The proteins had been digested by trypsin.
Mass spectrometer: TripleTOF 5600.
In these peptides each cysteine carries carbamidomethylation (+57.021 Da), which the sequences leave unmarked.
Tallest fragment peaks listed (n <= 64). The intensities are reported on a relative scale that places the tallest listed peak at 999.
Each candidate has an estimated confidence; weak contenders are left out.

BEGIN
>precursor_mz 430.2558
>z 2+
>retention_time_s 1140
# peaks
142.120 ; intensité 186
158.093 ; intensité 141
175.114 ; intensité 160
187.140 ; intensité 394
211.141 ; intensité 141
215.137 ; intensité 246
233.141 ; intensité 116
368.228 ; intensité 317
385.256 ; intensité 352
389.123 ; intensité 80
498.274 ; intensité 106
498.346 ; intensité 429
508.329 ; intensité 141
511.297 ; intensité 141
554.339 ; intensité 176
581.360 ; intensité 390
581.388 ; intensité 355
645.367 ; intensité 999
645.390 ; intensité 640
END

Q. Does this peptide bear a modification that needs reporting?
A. Yes. Modification entry: oxidation on M3.

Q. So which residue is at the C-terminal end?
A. Arginine, symbol R.

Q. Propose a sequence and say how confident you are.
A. TIM(+15.99)LPLR
Reliability: very strong

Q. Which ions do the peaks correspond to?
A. 158.093 (y1-17), 187.140 (a2), 215.137 (b2), 368.228 (y3-17), 385.256 (y3), 498.346 (y4), 645.367 (y5)

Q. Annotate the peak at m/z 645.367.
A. The annotation at m/z 645.367 is y5, which stands for the last 5 residues (MLPLR), charge 1+.